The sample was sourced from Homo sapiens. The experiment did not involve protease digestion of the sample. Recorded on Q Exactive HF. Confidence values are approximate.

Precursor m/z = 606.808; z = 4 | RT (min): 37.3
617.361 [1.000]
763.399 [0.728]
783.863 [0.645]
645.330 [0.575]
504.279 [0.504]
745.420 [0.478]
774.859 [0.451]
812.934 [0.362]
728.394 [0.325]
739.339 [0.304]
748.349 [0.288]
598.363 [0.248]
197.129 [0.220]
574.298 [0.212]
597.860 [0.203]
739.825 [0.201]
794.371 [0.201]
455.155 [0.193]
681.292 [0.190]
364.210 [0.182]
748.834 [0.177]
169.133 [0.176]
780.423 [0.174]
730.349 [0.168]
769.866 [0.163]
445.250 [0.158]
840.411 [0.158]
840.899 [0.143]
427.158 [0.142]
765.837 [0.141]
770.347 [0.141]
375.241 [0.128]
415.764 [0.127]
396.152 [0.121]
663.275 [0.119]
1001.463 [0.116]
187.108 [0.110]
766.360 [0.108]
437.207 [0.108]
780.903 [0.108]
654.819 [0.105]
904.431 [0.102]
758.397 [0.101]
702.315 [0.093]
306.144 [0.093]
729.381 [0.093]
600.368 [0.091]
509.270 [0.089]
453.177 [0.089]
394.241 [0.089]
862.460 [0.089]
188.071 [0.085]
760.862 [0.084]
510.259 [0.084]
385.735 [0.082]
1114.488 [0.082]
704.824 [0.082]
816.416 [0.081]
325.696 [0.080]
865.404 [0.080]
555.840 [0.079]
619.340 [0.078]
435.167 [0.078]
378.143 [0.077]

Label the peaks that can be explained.
375.241 is y3+, 504.279 is y4+, 617.361 is y5+, 745.420 is y6+, 780.423 is y15++, 396.152 is b3+, 453.177 is b4+, 681.292 is b6+, 794.371 is b7+, 865.404 is b8+, 704.824 is b14++, 748.349 is b15++, 783.863 is b16++, 840.411 is b17++, 904.431 is b18++, 728.394 is y6-NH3+, 364.210 is y6-H2O++, 378.143 is b3-H2O+, 435.167 is b4-H2O+, 663.275 is b6-H2O+, 739.339 is b15-H2O++, 739.825 is b15-NH3++, 774.859 is b16-H2O++

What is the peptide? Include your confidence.
EEHGIDLAGSDRGASALQLERIS
Match confidence: confident, 99%
Not ruled out: n/a

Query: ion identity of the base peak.
m/z 617.361 represents y5+, namely the last 5 residues (LERIS), charge 1+.

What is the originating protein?
Tubulin beta-1 chain (TUBB1, Q9H4B7), residues 26 to 48.

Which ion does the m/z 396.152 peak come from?
m/z 396.152 represents b3+, namely the first 3 residues (EEH), charge 1+.

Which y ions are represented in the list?
y3, y4, y5, y6 and y15.